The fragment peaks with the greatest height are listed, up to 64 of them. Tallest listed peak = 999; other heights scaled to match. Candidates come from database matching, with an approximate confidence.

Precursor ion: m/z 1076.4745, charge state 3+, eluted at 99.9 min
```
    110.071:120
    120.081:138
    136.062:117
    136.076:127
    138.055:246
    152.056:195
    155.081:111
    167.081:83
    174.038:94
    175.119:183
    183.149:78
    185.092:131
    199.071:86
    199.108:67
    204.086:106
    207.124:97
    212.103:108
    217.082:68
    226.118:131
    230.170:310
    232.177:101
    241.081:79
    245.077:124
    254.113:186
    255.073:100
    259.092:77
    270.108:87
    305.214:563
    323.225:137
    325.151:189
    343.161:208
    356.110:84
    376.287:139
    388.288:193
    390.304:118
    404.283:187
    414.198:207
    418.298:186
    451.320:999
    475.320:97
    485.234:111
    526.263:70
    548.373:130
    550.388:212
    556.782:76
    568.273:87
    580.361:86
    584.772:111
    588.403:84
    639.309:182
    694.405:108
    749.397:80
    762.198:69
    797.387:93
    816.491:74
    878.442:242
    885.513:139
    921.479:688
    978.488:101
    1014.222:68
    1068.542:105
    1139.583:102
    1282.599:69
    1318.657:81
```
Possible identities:
- (+42.01)-AASAAATAAASAATAASAASGS(+79.97)PGSGEGS(+79.97)AGGEK(+304.21) (confidence 0.15)
- (+42.01)-AASAAATAAAS(+79.97)AATAASAASGSPGSGEGS(+79.97)AGGEK(+304.21) (confidence 0.10)
- other (confidence 0.75)
The fragments leave the site open.
Observed mass: 3226.402 Da
Annotation (best match): {"y1+": 451.320, "y2+": 580.361, "y4+": 694.405, "b2+": 185.092, "b4+": 343.161, "b5+": 414.198, "b6+": 485.234, "y12-H3PO4+": 1318.657, "b2-H2O+": 167.081, "b3-H2O+": 254.113, "b4-H2O+": 325.151, "b7-H2O+": 568.273, "b8-H2O+": 639.309, "intact tag": 305.214}

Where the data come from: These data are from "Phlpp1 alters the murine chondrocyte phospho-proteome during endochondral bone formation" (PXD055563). Source species: Mus musculus. Sample details: material: chondrocytes; extract: phosphopeptide enriched (Fe-NTA); fraction: 09. The proteins were cleaved with trypsin. Instrument of acquisition: Orbitrap Fusion Lumos.